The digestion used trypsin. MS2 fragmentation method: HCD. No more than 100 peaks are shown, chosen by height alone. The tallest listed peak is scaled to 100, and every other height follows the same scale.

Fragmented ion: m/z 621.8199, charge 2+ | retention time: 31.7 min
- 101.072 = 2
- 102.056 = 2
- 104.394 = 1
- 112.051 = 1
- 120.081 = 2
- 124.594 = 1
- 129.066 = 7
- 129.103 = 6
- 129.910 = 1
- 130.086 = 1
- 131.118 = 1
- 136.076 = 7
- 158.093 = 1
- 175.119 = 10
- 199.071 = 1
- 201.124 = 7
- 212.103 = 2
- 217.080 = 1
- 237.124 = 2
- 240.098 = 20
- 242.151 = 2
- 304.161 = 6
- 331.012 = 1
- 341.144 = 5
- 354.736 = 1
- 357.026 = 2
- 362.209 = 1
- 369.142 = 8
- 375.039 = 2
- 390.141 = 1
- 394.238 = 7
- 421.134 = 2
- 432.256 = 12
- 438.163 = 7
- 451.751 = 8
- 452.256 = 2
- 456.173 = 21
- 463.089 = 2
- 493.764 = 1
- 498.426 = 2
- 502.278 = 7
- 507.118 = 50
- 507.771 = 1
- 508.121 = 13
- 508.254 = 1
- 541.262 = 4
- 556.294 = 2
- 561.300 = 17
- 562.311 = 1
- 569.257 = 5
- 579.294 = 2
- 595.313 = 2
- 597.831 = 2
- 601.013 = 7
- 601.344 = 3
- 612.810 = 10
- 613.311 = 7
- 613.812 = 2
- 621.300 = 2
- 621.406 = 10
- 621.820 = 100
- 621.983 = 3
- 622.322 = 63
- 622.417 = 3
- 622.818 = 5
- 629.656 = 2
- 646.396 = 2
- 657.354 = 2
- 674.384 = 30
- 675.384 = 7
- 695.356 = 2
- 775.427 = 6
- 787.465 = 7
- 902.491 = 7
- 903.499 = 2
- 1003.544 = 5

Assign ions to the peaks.
175.119 [y1] | 304.161 [y2] | 432.256 [y3] | 561.300 [y4] | 674.384 [y5] | 787.465 [y6] | 394.238 [y6^2] | 902.491 [y7] | 451.751 [y7^2] | 1003.544 [y8] | 502.278 [y8^2] | 240.098 [b2] | 341.144 [b3] | 456.173 [b4] | 569.257 [b5] | 158.093 [y1-NH3] | 657.354 [y5-NH3] | 493.764 [y8-NH3^2] | 438.163 [b4-H2O] | 212.103 [a2] | 541.262 [a5] | 612.810 [prec-H2O^2] | 621.820 [prec^2] | 199.071 [int TD-H2O] | 217.080 [int TD] | 101.072 [Q immonium] | 102.056 [E immonium] | 452.256 [y7^2 isotope] | 613.311 [prec-H2O^2 isotope] | 613.812 [prec-H2O^2 2nd isotope] | 622.322 [prec^2 isotope] | 622.818 [prec^2 2nd isotope] | 675.384 [y5 isotope] | 903.499 [y7 isotope]

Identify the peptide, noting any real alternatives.
(pyro)-QQTDILEKER
How sure: very strong

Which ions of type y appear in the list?
y1, y2, y3, y4, y5, y6, y7 and y8.